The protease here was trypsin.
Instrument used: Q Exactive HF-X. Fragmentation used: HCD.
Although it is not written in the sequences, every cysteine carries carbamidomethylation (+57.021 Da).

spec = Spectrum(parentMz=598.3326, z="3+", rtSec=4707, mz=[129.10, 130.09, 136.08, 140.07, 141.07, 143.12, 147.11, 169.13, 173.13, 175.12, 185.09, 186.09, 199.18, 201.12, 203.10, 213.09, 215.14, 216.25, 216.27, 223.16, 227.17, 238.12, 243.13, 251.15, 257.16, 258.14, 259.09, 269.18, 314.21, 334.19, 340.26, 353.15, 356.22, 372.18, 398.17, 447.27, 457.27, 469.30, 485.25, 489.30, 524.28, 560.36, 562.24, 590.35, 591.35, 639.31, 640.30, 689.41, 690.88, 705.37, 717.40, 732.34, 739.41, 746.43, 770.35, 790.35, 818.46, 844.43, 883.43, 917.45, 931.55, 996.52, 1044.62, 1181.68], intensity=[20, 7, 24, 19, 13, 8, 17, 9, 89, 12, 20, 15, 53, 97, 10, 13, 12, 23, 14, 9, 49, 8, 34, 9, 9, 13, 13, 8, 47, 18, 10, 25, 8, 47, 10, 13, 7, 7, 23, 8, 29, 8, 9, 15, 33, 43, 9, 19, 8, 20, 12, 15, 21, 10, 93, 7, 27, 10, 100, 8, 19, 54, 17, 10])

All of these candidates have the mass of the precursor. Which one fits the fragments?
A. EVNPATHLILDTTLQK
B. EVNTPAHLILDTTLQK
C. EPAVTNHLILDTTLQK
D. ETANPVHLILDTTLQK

Candidate D. b and y ions matched to peaks: 9 for A, 9 for B, 9 for C and 11 for D.

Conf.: 99%
Ion assignments: {"147.11": "y(1)", "489.30": "y(4)", "590.35": "y(5)", "705.37": "y(6)", "818.46": "y(7)", "931.55": "y(8)", "1044.62": "y(9)", "1181.68": "y(10)", "591.35": "y(10)++", "689.41": "y(12)++", "746.43": "y(13)++", "129.10": "y(1)-H2O", "130.09": "y(1)-NH3", "257.16": "y(2)-H2O", "258.14": "y(2)-NH3", "457.27": "y(8)-H2O++", "213.09": "b(2)-H2O", "398.17": "b(4)-H2O", "732.34": "b(7)-NH3", "844.43": "b(8)-H2O", "203.10": "a(2)"}